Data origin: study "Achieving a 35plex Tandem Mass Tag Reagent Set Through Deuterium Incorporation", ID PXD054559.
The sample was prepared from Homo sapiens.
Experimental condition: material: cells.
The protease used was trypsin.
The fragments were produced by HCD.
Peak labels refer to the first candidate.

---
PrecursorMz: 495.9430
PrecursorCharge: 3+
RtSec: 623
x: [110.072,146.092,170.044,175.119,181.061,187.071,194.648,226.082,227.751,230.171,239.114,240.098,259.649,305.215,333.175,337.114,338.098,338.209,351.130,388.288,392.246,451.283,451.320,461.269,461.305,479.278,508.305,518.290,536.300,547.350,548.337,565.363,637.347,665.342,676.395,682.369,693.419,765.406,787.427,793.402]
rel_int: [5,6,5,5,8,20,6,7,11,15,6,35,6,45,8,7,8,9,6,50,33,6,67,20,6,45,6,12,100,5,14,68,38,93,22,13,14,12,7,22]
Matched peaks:
451.320 → y1
565.363 → y2
693.419 → y3
392.246 → b1
479.278 → b2
536.300 → b3
665.342 → b4
793.402 → b5
547.350 → y2-H2O
548.337 → y2-NH3
676.395 → y3-NH3
461.269 → b2-H2O
518.290 → b3-H2O
451.283 → a2
508.305 → a3
637.347 → a4
765.406 → a5
187.071 → GE internal
305.215 → intact tag
Match: [+304.2071]-SSGEQQNK[+304.2071] [99%]
Elemental formula: C49[13C]14H106N14[15N]4O22
Calculated monoisotopic mass: 1484.8080 Da
Precursor mass error: -0.6 ppm
Intensity explained: 74%
Bond coverage: 7 of 7
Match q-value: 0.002
Taxon: Homo sapiens
Precursor neutral mass: 1484.807 Da